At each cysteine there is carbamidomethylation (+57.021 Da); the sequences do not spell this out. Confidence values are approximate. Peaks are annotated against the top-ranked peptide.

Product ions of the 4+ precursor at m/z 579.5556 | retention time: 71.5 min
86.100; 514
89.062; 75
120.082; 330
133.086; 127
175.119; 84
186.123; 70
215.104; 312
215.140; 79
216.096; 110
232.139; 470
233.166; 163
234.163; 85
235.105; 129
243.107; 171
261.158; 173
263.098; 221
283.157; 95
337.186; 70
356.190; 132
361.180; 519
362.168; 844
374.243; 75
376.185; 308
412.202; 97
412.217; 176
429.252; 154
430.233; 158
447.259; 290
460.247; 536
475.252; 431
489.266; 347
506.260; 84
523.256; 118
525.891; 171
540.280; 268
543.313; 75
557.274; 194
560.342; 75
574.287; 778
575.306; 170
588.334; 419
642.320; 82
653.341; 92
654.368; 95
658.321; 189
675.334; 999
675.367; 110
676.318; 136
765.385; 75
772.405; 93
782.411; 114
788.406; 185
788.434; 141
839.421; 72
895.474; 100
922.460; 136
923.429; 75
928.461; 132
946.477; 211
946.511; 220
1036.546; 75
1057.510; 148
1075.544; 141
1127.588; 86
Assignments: y1 +R at 175.119; y2 +G at 232.139; y3 +E at 361.180; y4 +V at 460.247; y5 +N at 574.287; y6 +T at 675.334; y7 +I at 788.434; y9 +GT at 946.511; y10 +E at 1075.544; y14++ at 772.405; y18++++ at 489.266; b2 +VD at 215.104; b3 +F at 362.168; b4 +I at 475.252; b5 +L at 588.334; b10 at 1127.588; y5-NH3 at 557.274; y6-NH3 at 658.321; y9-H2O at 928.461; y10-H2O at 1057.510; a4 at 447.259; a5 at 560.342; parent-NH3++++ at 575.306; internal TN at 216.096; internal FI-CO at 233.166; internal DF-CO at 235.105; internal NQ at 243.107; internal FI at 261.158; internal DF at 263.098; internal LNQ at 356.190; internal FIL at 374.243; internal DFI at 376.185; internal PSLN at 412.217; imm. F at 120.082
Interpretation: VDFILPSLNQLEGTITNVEGR
Confidence: weak
Other candidates: VDFILPSLNQIEGTITNVEGR (weak); VDFILPSLNQIEGTLTNVEGR (very weak)
Mass alone cannot separate the I and L versions.
Precursor neutral mass: 2314.193 Da

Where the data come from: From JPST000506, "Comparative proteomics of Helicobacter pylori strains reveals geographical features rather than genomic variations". Sample conditions: organism: Helicobacter pylori. Peptides were generated by digestion with trypsin.